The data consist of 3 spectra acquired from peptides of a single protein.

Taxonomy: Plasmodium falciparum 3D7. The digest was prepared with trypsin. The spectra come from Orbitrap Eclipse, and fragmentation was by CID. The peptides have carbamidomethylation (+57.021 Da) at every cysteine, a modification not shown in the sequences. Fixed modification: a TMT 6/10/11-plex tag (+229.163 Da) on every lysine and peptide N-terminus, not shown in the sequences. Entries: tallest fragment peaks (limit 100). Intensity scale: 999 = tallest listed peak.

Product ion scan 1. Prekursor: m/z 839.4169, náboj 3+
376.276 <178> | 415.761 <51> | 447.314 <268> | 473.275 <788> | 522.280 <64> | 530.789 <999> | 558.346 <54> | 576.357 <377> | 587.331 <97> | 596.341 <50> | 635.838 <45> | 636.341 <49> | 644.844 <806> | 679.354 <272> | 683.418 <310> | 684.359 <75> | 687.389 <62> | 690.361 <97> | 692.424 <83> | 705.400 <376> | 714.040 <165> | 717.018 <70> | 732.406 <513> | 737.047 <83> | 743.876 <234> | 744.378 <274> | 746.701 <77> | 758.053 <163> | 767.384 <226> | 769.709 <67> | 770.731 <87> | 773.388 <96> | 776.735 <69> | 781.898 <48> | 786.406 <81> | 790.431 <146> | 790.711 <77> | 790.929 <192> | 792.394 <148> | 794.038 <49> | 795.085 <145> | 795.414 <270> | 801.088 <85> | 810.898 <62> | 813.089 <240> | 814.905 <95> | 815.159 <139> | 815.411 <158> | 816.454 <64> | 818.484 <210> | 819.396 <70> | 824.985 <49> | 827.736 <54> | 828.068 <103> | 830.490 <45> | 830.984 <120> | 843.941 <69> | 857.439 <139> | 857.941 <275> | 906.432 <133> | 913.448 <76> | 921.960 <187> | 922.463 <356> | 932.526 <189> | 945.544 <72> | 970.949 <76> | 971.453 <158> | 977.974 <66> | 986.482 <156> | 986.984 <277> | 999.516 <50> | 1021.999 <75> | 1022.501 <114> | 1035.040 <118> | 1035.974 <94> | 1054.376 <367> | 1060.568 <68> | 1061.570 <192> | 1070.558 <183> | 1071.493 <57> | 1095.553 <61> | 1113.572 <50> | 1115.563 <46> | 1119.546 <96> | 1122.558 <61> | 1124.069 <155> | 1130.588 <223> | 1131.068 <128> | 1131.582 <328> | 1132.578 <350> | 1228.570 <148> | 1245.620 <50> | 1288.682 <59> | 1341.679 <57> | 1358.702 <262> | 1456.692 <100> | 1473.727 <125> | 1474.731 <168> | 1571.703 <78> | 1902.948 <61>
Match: NKEDDLDS(ph)ENLEEAK
Confidence in the match: almost certain, 98%
Peak labels: y(1)+ at 376.276 | b(3)++ at 415.761 | y(2)+ at 447.314 | b(4)++ at 473.275 | b(5)-NH3++ at 522.280 | b(5)++ at 530.789 | y(3)-H2O+ at 558.346 | y(3)+ at 576.357 | b(6)++ at 587.331 | b(7)-H2O++ at 635.838 | b(7)-H2O++ iso1 at 636.341 | b(7)++ at 644.844 | b(8)-H3PO4++ at 679.354 | y(4)-H2O+ at 687.389 | y(4)+ at 705.400 | b(9)-H3PO4++ at 743.876 | b(9)-H3PO4++ iso1 at 744.378 | y(5)+ at 818.484 | b(11)-H3PO4++ at 857.439 | b(11)-H3PO4++ iso1 at 857.941 | b(11)++ at 906.432 | b(12)-H3PO4++ at 921.960 | b(12)-H3PO4++ iso1 at 922.463 | y(6)+ at 932.526 | b(4)+ at 945.544 | b(12)++ at 970.949 | b(12)++ iso1 at 971.453 | b(13)-H3PO4++ at 986.482 | b(13)-H3PO4++ iso1 at 986.984 | b(14)-H3PO4++ at 1021.999 | b(14)-H3PO4++ iso1 at 1022.501 | b(5)+ at 1060.568 | y(7)+ at 1061.570 | y(8)-H3PO4+ at 1130.588 | y(8)+ at 1228.570 | y(9)-H3PO4+ at 1245.620 | b(7)+ at 1288.682 | y(10)-H3PO4+ at 1358.702 | y(10)+ at 1456.692 | y(11)-H3PO4+ at 1473.727 | y(11)-H3PO4+ iso1 at 1474.731 | y(11)+ at 1571.703

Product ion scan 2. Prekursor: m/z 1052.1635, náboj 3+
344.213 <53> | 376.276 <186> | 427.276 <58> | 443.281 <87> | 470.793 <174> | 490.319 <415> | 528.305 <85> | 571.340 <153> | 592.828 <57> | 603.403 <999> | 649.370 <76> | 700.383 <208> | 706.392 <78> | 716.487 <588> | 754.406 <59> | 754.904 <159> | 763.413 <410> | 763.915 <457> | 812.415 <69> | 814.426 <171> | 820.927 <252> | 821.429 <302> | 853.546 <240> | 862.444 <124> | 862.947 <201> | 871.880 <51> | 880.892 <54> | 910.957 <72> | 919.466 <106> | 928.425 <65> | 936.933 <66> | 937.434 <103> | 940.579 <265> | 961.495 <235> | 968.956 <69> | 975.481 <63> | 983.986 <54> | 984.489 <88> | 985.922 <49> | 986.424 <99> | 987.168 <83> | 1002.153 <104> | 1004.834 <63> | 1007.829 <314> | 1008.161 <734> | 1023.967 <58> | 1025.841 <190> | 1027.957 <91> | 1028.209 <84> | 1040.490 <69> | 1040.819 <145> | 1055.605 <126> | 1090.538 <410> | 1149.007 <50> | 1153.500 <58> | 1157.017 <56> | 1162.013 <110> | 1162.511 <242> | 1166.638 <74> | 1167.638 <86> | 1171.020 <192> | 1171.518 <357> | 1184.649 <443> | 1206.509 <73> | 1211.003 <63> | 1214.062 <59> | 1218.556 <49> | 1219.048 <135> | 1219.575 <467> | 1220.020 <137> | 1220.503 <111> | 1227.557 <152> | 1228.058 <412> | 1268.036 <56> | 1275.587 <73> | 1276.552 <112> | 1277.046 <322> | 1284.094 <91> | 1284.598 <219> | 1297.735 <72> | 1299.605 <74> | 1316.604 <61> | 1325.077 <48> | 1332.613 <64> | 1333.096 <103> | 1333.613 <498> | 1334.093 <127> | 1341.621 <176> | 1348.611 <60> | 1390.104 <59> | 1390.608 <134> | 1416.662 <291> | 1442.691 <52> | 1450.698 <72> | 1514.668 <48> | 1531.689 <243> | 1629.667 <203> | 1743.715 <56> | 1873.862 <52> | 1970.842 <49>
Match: NVQENFEENT(ph)DNNIEDSHILNK
Confidence in the match: almost certain, 99%
Peak labels: b(1)+ at 344.213 | y(1)+ at 376.276 | y(5)++ at 427.276 | b(2)+ at 443.281 | y(6)++ at 470.793 | y(2)+ at 490.319 | y(7)++ at 528.305 | b(3)+ at 571.340 | y(8)++ at 592.828 | y(3)+ at 603.403 | y(9)++ at 649.370 | b(4)+ at 700.383 | y(10)++ at 706.392 | y(4)+ at 716.487 | y(11)-H2O++ at 754.406 | y(11)-NH3++ at 754.904 | y(11)++ at 763.413 | y(11)++ iso1 at 763.915 | y(12)-NH3++ at 812.415 | b(5)+ at 814.426 | y(12)++ at 820.927 | y(12)++ iso1 at 821.429 | y(5)+ at 853.546 | y(13)-H3PO4++ at 862.444 | y(13)-H3PO4++ iso1 at 862.947 | y(14)-H3PO4++ at 919.466 | y(6)+ at 940.579 | b(6)+ at 961.495 | y(15)-H3PO4++ at 983.986 | y(15)-H3PO4++ iso1 at 984.489 | y(15)-H2O++ at 1023.967 | y(7)+ at 1055.605 | b(7)+ at 1090.538 | y(17)-NH3++ at 1162.511 | y(8)-H2O+ at 1166.638 | y(8)-H2O+ iso1 at 1167.638 | y(8)+ at 1184.649 | b(18)-H2O++ at 1211.003 | y(18)-H2O++ at 1219.048 | b(8)+ at 1219.575 | b(19)-H3PO4++ at 1227.557 | y(18)++ at 1228.058 | b(19)-NH3++ at 1268.036 | b(19)++ at 1276.552 | b(19)++ iso1 at 1277.046 | b(20)-H3PO4++ at 1284.094 | b(20)-H3PO4++ iso1 at 1284.598 | y(9)+ at 1297.735 | b(9)-NH3+ at 1316.604 | b(20)++ at 1333.096 | b(9)+ at 1333.613 | b(21)++ at 1390.104 | b(21)++ iso1 at 1390.608 | b(10)-H3PO4+ at 1416.662 | b(11)-H3PO4+ at 1531.689 | b(11)+ at 1629.667 | b(12)+ at 1743.715 | b(14)+ at 1970.842

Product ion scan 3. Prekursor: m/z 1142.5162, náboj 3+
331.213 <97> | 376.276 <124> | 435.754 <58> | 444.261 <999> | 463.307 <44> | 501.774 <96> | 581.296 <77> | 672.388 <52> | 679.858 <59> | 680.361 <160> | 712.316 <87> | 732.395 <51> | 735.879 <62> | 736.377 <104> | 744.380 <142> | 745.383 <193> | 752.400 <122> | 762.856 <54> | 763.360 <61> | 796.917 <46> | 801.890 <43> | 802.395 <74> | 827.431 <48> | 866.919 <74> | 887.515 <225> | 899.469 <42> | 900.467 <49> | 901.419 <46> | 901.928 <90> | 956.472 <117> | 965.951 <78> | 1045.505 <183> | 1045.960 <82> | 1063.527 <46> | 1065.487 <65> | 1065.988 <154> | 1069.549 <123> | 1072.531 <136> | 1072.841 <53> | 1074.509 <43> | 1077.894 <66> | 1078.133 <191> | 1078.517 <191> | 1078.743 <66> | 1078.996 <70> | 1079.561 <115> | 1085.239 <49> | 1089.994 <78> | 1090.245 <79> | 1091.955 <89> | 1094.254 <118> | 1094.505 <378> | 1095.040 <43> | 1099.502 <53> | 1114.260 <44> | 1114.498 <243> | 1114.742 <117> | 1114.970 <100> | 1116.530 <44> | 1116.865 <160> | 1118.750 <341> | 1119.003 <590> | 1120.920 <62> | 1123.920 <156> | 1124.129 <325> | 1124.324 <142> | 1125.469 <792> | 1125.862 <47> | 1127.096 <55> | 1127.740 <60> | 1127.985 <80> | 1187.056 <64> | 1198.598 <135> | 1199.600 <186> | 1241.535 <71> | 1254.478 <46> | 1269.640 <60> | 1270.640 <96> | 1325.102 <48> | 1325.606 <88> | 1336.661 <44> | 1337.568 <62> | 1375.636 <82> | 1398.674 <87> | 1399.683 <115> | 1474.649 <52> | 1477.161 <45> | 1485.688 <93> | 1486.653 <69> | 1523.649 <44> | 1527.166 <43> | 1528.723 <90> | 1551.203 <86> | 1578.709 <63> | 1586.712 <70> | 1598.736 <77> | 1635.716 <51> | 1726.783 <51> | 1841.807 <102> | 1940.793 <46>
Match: MGYVFELEAEES(ph)EDENLEDPEERK
Confidence in the match: almost certain, 99%
Peak labels: y(3)++ at 331.213 | y(1)+ at 376.276 | y(5)++ at 444.261 | y(6)++ at 501.774 | b(3)+ at 581.296 | y(9)++ at 679.858 | b(4)+ at 680.361 | y(10)++ at 744.380 | y(11)++ at 801.890 | y(11)++ iso1 at 802.395 | b(5)+ at 827.431 | y(5)+ at 887.515 | b(6)+ at 956.472 | y(16)-H3PO4++ at 1065.487 | y(16)-H3PO4++ iso1 at 1065.988 | b(7)+ at 1069.549 | b(8)+ at 1198.598 | b(8)+ iso1 at 1199.600 | b(9)+ at 1269.640 | b(10)+ at 1398.674 | b(10)+ iso1 at 1399.683

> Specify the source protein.
Uncharacterized protein (PF3D7_1345400, A0A5K1K9F6).

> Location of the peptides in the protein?
NVQENFEENTDNNIEDSHILNK (50-71), NKEDDLDSENLEEAK (1133-1147), MGYVFELEAEESEDENLEDPEERK (1164-1187).

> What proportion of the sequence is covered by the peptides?
Out of 1474 residues, 61; that is 4%.